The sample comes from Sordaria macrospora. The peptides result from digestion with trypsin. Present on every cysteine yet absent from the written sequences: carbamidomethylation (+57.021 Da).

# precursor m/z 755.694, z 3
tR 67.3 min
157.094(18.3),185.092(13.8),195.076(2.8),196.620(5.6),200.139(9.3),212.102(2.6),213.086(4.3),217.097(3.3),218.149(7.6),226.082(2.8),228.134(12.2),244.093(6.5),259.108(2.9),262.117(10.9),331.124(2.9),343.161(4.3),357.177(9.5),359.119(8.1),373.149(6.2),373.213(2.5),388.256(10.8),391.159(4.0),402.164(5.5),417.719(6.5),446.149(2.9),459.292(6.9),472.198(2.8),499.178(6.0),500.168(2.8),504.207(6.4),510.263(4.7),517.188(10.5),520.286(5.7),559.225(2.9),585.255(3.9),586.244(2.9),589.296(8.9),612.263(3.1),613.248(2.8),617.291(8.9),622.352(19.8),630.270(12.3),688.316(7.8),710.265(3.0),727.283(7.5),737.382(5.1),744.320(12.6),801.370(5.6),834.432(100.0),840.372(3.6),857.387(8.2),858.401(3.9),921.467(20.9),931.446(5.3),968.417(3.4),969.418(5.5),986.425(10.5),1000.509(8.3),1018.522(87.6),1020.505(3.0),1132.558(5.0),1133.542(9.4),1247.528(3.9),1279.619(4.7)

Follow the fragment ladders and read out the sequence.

The precursor at m/z 755.694 with charge 3+ has a neutral mass of 2264.060 Da.

The y-ion series, read from the C-terminus, with a start of 19.018 (water plus a proton):
y2 218.149: +199.131 = a gap consistent with A + K
y4 388.256: +170.107 = a gap consistent with A + V, or G + L/I
y5 459.292: +71.036 = A
y6 622.352: +163.060 = Y
y7 737.382: +115.030 = D
y8 834.432: +97.050 = P
y9 921.467: +87.035 = S
y10 1018.522: +97.055 = P
y11 1132.558: +114.036 = N
y12 1279.619: +147.061 = F
Delta mass, final y ion to intact peptide (MH+): 985.45 = an unresolved gap

From the N-terminus, the b series, with one proton (1.007) as its origin:
b? 402.164: +401.157 = an unresolved gap
b? 517.188: +115.024 = D
b? 630.270: +113.082 = L/I
b? 744.320: +114.050 = N
b? 857.387: +113.067 = L/I
b? 986.425: +129.038 = E

Together the steps give [401.157 Da]DLNLEFNPSPDYA[170.107 Da][199.131 Da], with each open stretch written as its mass. Each L may be isoleucine.

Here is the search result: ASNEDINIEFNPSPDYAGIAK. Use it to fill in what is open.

401.157: ASNE, 401.155 by calculation
170.107: GI, 170.106 by calculation
199.131: AK, 199.132 by calculation
Calculated mass 2264.060 Da; observed 2264.060 Da.

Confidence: almost certain
Fragment matches:
185.092  int(PS)
200.139  y2-H2O+
212.102  int(NP)
213.086  int(PD)
218.149  y2+
226.082  int(NE-H2O)
228.134  int(IN)
244.093  int(NE)
262.117  int(FN)
331.124  int(SNE)
343.161  int(DIN)
357.177  int(NIE)
359.119  int(NED)
373.149  int(EFN-H2O)
388.256  y4+
391.159  int(EFN)
402.164  b4+
417.719  y8++
446.149  int(SNED)
459.292  y5+
499.178  b5-H2O+
500.168  b5-NH3+
504.207  int(PDYAG)
517.188  b5+
612.263  b6-H2O+
613.248  b6-NH3+
617.291  int(PDYAGI)
622.352  y6+
630.270  b6+
727.283  b7-NH3+
737.382  y7+
744.320  b7+
834.432  y8+
840.372  b8-NH3+
857.387  b8+
921.467  y9+
968.417  b9-H2O+
969.418  b9-NH3+
986.425  b9+
1000.509  y10-H2O+
1018.522  y10+
1132.558  y11+
1279.619  y12+